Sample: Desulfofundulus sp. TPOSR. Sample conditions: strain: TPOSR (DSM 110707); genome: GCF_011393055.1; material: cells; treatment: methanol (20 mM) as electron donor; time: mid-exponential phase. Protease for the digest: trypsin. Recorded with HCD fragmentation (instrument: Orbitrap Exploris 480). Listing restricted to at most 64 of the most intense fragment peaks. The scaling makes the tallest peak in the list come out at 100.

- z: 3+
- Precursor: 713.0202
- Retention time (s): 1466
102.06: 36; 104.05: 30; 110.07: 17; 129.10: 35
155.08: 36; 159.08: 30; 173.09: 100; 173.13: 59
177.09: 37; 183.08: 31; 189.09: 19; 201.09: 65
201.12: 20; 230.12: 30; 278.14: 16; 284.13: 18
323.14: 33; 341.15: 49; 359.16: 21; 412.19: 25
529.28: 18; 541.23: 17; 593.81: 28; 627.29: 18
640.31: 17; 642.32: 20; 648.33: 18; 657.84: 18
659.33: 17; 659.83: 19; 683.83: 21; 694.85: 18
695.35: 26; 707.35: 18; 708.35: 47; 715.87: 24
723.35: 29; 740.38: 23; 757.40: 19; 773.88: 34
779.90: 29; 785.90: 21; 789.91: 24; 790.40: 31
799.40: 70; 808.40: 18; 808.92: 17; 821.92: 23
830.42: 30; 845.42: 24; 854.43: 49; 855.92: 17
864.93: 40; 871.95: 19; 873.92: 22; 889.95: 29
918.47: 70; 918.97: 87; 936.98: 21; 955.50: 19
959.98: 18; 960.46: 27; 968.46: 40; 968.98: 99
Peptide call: EATGAEVLIHRDDAHMLTSA 99%
Error: +5.5 ppm
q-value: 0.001
Protein: Glyoxylase, beta-lactamase superfamily II (SAMN02745219_02307, A0A1M6IEQ9)
Termini: one end was not made by the enzyme
Stretches of unproven order: E1-A2, H10-A14, S19-A20
Annotation: 102.06 a1 | 104.05 immonium M | 110.07 immonium H | 159.08 y2-H2O | 173.09 a2 | 177.09 y2 | 183.08 b2-H2O | 189.09 internal TS | 201.09 b2 | 230.12 internal ATG | 278.14 y3 | 284.13 b3-H2O | 341.15 b4-H2O | 359.16 b4 | 412.19 b5-H2O | 541.23 b6-H2O | 627.29 y11^2 | 659.33 y6 | 683.83 y12^2 | 695.35 b13-H2O^2 | 707.35 prec-NH3^3 | 740.38 y13^2 | 789.91 y14^2 | 790.40 y14^2 isotope | 799.40 b15-H2O^2 | 808.40 b15^2 | 854.43 y15^2 | 864.93 b16-H2O^2 | 873.92 b16^2 | 889.95 y16^2 | 918.47 y17^2 | 918.97 y17^2 isotope | 959.98 y18-H2O^2 | 960.46 y18-NH3^2 | 968.98 y18^2